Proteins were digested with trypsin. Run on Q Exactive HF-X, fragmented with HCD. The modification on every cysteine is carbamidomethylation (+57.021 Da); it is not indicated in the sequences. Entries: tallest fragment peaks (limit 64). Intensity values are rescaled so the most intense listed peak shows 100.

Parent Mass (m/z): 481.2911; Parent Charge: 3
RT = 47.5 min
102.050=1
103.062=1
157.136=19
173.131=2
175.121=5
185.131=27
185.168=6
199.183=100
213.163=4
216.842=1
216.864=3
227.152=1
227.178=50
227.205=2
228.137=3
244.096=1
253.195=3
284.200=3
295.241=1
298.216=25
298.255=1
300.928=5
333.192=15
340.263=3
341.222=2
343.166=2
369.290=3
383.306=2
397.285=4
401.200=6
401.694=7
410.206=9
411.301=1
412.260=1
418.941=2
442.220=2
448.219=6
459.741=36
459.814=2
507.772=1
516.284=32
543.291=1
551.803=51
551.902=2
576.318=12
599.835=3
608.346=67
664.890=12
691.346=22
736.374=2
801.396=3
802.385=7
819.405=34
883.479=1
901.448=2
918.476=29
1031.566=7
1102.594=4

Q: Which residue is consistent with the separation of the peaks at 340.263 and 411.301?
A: The distance between the peaks is 71.038, which fits the residue mass of alanine (A), 71.037.

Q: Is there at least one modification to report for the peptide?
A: No modifications to list.

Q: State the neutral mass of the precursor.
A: 1440.851 Da, i.e. (m/z − 1.00728) × 3.

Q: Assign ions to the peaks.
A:
m/z 175.121: y1 +R
m/z 333.192: y3 +SA
m/z 448.219: y4 +D
m/z 576.318: y5 +K
m/z 691.346: y6 +D
m/z 819.405: y7 +Q
m/z 410.206: y7(2+)
m/z 918.476: y8 +V
m/z 459.741: y8(2+)
m/z 1031.566: y9 +I
m/z 516.284: y9(2+)
m/z 1102.594: y10 +A
m/z 551.803: y10(2+)
m/z 608.346: y11(2+) +L
m/z 664.890: y12(2+) +L
m/z 227.178: b2 +LL
m/z 340.263: b3 +L
m/z 411.301: b4 +A
m/z 801.396: y7-18
m/z 802.385: y7-17
m/z 401.200: y7-18(2+)
m/z 401.694: y7-17(2+)
m/z 901.448: y8-17
m/z 507.772: y9-17(2+)
m/z 543.291: y10-17(2+)
m/z 599.835: y11-17(2+)
m/z 199.183: a2
m/z 383.306: a4
m/z 157.136: internal LA-28
m/z 185.131: internal LA
m/z 185.168: internal IV-28
m/z 213.163: internal IV
m/z 228.137: internal VQ
m/z 244.096: internal QD
m/z 284.200: internal AIV
m/z 298.216: internal LLA
m/z 341.222: internal IVQ
m/z 343.166: internal VQD
m/z 397.285: internal LAIV
m/z 412.260: internal AIVQ

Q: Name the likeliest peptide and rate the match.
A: LLLAIVQDKDSAR (99%)

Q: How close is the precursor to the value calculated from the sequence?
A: Taking 481.2840 as the calculated m/z, the error equals +14.9 ppm.